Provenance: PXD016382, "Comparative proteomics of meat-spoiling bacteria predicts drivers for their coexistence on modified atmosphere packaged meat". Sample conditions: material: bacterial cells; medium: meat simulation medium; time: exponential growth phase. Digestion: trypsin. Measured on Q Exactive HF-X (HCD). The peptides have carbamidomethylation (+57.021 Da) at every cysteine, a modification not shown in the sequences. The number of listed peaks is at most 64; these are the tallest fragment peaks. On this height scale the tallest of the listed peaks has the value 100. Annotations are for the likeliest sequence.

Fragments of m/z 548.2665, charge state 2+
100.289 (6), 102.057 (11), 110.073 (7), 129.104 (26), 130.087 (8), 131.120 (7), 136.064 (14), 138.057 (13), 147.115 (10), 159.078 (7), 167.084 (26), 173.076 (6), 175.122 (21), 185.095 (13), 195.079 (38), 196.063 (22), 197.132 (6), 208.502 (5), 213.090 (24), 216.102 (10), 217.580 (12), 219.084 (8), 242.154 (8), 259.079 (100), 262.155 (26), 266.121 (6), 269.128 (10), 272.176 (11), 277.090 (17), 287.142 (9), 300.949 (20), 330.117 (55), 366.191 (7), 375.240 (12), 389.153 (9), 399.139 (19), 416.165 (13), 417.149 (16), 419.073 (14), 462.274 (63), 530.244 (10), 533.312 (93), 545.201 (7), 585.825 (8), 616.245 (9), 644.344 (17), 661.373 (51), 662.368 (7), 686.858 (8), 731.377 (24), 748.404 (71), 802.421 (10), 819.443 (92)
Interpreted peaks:
175.122,y1 +R
262.155,y2 +S
375.240,y3 +L
462.274,y4 +S
533.312,y5 +A
661.373,y6 +Q
748.404,y7 +S
819.443,y8 +A
277.090,b2 +EM(+15.99)
644.344,y6-NH3
731.377,y7-NH3
366.191,y7-NH3++
802.421,y8-NH3
213.090,b2-CH4SO
259.079,b2-H2O
330.117,b3-H2O
417.149,b4-H2O
616.245,b6-H2O
102.057,a1
159.078,internal AS
216.102,internal SQ
219.084,internal M(+15.99)A
269.128,internal ASQ-H2O
287.142,internal ASQ
Rank 1: EM(+15.99)ASQASLSR
Confidence: secure, 99%
Modifications: oxidation on M2
Formula: C42H74N14O18S
Theoretical neutral mass: 1094.5026 Da
Backbone bonds with an ion: 8 of 9
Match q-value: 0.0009
Protein: Cellulose synthase (CKN69_04575, A0A7Z8CZB3)
Organism: Carnobacterium divergens
Precursor neutral mass: 1094.518 Da
Order not fixed by the main ion series: E1-M2